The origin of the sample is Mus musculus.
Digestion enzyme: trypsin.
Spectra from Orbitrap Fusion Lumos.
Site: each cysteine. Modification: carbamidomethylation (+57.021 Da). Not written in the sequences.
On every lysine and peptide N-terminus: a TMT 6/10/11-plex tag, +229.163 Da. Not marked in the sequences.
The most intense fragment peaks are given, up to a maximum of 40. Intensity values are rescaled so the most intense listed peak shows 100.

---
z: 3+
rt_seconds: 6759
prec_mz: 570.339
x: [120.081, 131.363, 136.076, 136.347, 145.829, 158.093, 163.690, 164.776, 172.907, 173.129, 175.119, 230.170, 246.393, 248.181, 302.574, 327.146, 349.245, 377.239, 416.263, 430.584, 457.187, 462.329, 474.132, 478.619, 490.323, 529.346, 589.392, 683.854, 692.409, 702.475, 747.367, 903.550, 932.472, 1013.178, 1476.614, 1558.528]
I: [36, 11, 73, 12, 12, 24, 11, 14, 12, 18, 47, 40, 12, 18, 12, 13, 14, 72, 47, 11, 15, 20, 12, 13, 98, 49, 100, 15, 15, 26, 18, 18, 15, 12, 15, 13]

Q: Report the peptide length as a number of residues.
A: 12 residues.

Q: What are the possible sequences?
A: FIVLSNNYLQIR
Match confidence: very high, 99%

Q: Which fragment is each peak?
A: 589.392 b(3), 490.323 b(2), 136.076 Y immonium, 377.239 b(1), 529.346 y(4), 175.119 y(1), 416.263 y(3), 230.170 tag ion, 120.081 F immonium, 702.475 b(4), 158.093 y(1)-NH3, 462.329 a(2), 903.550 b(6), 692.409 y(5), 349.245 a(1)

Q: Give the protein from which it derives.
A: Neural cell adhesion molecule 1 (Ncam1, P13595), residues 166 to 177.

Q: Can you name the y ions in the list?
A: y1, y3, y4 and y5.

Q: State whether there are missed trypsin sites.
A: Zero.

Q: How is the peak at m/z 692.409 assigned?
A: m/z 692.409 is identified as y(5), representing the last 5 residues (YLQIR), charge 1+.